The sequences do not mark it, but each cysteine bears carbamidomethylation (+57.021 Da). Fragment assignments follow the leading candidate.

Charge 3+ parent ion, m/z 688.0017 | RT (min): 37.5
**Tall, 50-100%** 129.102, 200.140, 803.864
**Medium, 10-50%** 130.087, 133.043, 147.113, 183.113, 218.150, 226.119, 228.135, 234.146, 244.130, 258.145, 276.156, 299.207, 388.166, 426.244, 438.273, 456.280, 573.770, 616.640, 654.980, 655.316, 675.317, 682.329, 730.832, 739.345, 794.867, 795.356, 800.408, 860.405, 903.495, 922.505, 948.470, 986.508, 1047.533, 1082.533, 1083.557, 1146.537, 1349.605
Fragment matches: 147.113 y1+ | 276.156 y2+ | 1349.605 y11+ | 675.317 y11++ | 739.345 y12++ | 803.864 y13++ | 860.405 y14++ | 616.640 y15+++ | 654.980 y16+++ | 456.280 b4+ | 800.408 b7+ | 129.102 y1-H2O+ | 130.087 y1-NH3+ | 258.145 y2-H2O+ | 388.166 y3-NH3+ | 730.832 y12-NH3++ | 794.867 y13-H2O++ | 795.356 y13-NH3++ | 438.273 b4-H2O+ | 682.329 precursor-NH3+++ | 244.130 int. DK | 655.316 y16+++ 13C
Call: VDKLEQSENVRTEEEEK
Certainty: probable
Close rivals: none
Molecular formula: C84H140N24O36; Precursor error: -1.4 ppm; Explained intensity: 60%; Protein match: Clathrin heavy chain (DPMN_010657, A0A9D4N2J7); Residues: 912-928; Precursor neutral mass: 2060.983 Da; Residues the ladder does not order: E8-E15

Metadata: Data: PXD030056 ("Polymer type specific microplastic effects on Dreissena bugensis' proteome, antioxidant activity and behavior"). Taxon: Dreissena rostriformis bugensis. Conditions of this sample: material: digestive gland. The protease here was trypsin. Run on Q Exactive HF-X.